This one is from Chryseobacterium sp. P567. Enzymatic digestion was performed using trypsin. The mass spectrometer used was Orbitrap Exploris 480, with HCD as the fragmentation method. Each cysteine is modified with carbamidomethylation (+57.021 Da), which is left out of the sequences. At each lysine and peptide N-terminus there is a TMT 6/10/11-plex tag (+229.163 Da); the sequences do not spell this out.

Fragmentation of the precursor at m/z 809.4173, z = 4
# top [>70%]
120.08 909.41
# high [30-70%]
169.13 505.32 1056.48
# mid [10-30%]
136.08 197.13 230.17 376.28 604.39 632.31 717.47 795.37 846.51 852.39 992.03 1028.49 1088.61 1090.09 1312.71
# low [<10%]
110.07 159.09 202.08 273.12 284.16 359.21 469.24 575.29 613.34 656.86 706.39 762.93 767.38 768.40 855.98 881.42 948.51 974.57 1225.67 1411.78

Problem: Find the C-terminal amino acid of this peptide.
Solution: Lysine (K).

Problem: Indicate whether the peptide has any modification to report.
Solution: No.

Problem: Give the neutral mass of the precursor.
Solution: Taking the proton mass 1.00728 off the m/z and then multiplying by 4 gives 3233.640 Da.

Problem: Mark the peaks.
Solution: y(1) = 376.28, y(2) = 505.32, y(3) = 604.39, y(4) = 717.47, y(5) = 846.51, y(6) = 974.57, y(7) = 1088.61, y(8) = 1225.67, y(8)++ = 613.34, y(9) = 1312.71, y(9)++ = 656.86, y(10) = 1411.78, y(10)++ = 706.39, y(11)++ = 762.93, y(12)++ = 855.98, y(14)++ = 948.51, y(15)++ = 992.03, y(17)++ = 1090.09, b(1) = 359.21, b(3) = 575.29, b(4) = 632.31, b(5) = 795.37, b(6) = 852.39, b(7) = 909.41, b(8) = 1056.48, a(5) = 767.38, a(7) = 881.42, a(8) = 1028.49, internal-PV-CO = 169.13, internal-PV = 197.13, internal-SGQ = 273.12, internal-PVS = 284.16, internal-PVSGQ = 469.24, imm(H) = 110.07, imm(F) = 120.08, imm(Y) = 136.08, imm(W) = 159.09, tag ion = 230.17

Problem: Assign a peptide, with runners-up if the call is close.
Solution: ESEGYGGFPVSGQWLVSHNQELVEK
Conf.: firm

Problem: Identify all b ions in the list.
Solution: b1, b3, b4, b5, b6, b7 and b8.

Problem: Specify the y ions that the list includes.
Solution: y1, y2, y3, y4, y5, y6, y7, y8, y9, y10, y11, y12, y14, y15 and y17.

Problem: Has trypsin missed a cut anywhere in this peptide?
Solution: Zero.